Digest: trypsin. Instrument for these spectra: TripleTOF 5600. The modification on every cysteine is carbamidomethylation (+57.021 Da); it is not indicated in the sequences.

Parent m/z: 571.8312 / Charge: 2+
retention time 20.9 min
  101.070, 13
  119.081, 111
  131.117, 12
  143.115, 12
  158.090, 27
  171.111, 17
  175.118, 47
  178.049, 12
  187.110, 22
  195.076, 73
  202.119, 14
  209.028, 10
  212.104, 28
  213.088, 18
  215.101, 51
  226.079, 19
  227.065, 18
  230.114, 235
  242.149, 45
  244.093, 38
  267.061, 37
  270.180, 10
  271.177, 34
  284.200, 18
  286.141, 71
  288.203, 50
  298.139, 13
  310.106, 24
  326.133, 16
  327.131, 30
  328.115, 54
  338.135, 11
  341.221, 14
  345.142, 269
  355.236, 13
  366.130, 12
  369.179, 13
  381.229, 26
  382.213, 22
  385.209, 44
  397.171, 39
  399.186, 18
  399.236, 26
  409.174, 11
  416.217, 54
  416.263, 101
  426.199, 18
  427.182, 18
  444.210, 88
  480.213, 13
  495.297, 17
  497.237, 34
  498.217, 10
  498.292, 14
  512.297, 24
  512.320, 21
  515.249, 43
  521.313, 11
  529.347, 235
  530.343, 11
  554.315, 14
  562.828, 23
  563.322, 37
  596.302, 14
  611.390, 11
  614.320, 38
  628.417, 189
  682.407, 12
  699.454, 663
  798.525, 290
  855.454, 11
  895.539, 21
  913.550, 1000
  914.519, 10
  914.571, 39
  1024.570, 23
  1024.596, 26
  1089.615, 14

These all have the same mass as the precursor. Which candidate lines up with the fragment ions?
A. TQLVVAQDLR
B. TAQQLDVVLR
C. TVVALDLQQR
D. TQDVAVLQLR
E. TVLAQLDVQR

TQDVAVLQLR, choice D.

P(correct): 0.99
Matched peaks:
imm(Q): 101.070
y1-NH3: 158.090
y1: 175.118
int. DV-CO: 187.110
a2: 202.119
b2-H2O: 212.104
b2-NH3: 213.088
int. DV: 215.101
b2: 230.114
int. LQ: 242.149
int. QD: 244.093
int. VAV: 270.180
y2-NH3: 271.177
int. AVL: 284.200
int. DVA: 286.141
y2: 288.203
b3-H2O: 327.131
b3-NH3: 328.115
int. VLQ: 341.221
b3: 345.142
int. LQL: 355.236
int. DVAV: 385.209
y3-NH3: 399.236
a4: 416.217
y3: 416.263
b4-H2O: 426.199
b4-NH3: 427.182
b4: 444.210
b5-H2O: 497.237
b5-NH3: 498.217
y9-H2O++: 512.297
y4-NH3: 512.320
b5: 515.249
y9++: 521.313
y4: 529.347
precursor-H2O++: 562.828
precursor-NH3++: 563.322
b6-H2O: 596.302
y5-NH3: 611.390
b6: 614.320
y5: 628.417
y6: 699.454
y7: 798.525
b8: 855.454
y8-H2O: 895.539
y8: 913.550
y9-NH3: 1024.570